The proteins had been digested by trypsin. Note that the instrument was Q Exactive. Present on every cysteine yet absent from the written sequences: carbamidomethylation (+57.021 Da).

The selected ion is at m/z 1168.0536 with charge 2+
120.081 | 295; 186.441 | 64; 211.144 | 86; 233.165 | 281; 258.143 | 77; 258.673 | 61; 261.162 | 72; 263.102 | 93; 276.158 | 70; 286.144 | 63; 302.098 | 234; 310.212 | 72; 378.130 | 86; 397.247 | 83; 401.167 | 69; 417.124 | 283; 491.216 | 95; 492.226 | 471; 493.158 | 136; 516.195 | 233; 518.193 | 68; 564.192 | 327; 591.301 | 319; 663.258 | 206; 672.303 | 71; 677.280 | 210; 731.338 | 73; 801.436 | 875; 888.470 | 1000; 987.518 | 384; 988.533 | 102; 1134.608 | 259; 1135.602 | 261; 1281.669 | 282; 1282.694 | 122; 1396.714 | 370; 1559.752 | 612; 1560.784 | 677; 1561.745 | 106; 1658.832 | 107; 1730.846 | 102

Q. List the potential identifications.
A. IFDDDAVYDFFVSPIVSEEK
Probability correct: 0.99
Lower-ranked matches: nothing close

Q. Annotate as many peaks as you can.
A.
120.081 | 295 imm. F; 186.441 | 64 ?; 211.144 | 86 int. PI; 233.165 | 281 a2; 258.143 | 77 y2-H2O; 258.673 | 61 ?; 261.162 | 72 b2; 263.102 | 93 int. FD; 276.158 | 70 y2; 286.144 | 63 ?; 302.098 | 234 int. DDA; 310.212 | 72 int. PIV; 378.130 | 86 int. FDD; 397.247 | 83 int. VSPI; 401.167 | 69 int. DDAV; 417.124 | 283 int. DDDA; 491.216 | 95 b4; 492.226 | 471 y4; 493.158 | 136 int. FDDD; 516.195 | 233 ?; 518.193 | 68 ?; 564.192 | 327 ?; 591.301 | 319 y5; 663.258 | 206 ?; 672.303 | 71 ?; 677.280 | 210 b6; 731.338 | 73 ?; 801.436 | 875 y7; 888.470 | 1000 y8; 987.518 | 384 y9; 988.533 | 102 ?; 1134.608 | 259 y10; 1135.602 | 261 y10 13C; 1281.669 | 282 y11; 1282.694 | 122 ?; 1396.714 | 370 y12; 1559.752 | 612 y13; 1560.784 | 677 ?; 1561.745 | 106 ?; 1658.832 | 107 y14; 1730.846 | 102 ?

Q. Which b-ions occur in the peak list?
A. b2, b4 and b6.

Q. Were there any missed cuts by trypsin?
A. Zero missed sites.

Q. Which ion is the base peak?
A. The signal at m/z 888.470 corresponds to y8, namely the last 8 residues (SPIVSEEK), charge 1+.